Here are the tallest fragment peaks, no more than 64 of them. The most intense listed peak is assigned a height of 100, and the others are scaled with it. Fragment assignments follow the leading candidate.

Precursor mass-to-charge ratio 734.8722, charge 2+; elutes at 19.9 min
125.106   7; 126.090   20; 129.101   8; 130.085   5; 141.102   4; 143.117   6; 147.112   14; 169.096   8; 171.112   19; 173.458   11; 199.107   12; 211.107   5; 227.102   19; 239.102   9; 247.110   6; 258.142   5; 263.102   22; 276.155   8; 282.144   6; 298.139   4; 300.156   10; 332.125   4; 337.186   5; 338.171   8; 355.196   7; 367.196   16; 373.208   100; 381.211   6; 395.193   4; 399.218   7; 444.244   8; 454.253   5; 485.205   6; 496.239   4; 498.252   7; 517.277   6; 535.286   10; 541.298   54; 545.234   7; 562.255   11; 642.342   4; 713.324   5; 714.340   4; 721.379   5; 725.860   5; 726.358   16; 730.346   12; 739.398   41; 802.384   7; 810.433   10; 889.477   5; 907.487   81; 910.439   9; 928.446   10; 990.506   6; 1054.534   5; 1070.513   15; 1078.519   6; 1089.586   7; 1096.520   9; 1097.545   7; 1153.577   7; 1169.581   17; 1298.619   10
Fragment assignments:
- y1 +K, 147.112
- y2 +E, 276.155
- y3 +P, 373.208
- y4 +A, 444.244
- y5 +P, 541.298
- y6 +T, 642.342
- y7 +P, 739.398
- y8 +A, 810.433
- y9 +P, 907.487
- y9(2+), 454.253
- y10 +M[+15.9949], 1054.534
- y11 +V, 1153.577
- b4, 562.255
- b6 +PA, 730.346
- b8 +PT, 928.446
- b10 +PA, 1096.520
- y1-H2O, 129.101
- y1-NH3, 130.085
- y2-H2O, 258.142
- y3-H2O, 355.196
- y7-H2O, 721.379
- y9-H2O, 889.477
- y11-CH4SO, 1089.586
- b2-H2O, 298.139
- b4-CH4SO, 498.252
- b4-NH3, 545.234
- b6-NH3, 713.324
- b8-H2O, 910.439
- b10-H2O, 1078.519
- p-H2O(2+), 725.860
- p-NH3(2+), 726.358
- internal-PA-CO, 141.102
- internal-PA, 169.096
- internal-PT-CO, 171.112
- internal-PT, 199.107
- internal-PE, 227.102
- internal-VM[+15.9949], 247.110
- internal-PAPT, 367.196
- internal-PAPE, 395.193
- internal-PAPTPA, 535.286
Ranked matches: {"K[+58.0055]EVM[+15.9949]PAPTPAPEK": 0.65, "[+58.0055]-KEVM[+15.9949]PAPTPAPEK": 0.05, "another sequence or form": 0.30}
These differ only in where the modification sits.

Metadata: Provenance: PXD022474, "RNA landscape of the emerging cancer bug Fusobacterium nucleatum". This sample is of Fusobacterium nucleatum subsp. nucleatum ATCC 23726 origin. Experimental condition: strain: ATCC 23726. The digestion used trypsin. Fragmentation was carried out by HCD, with Orbitrap Fusion as the instrument.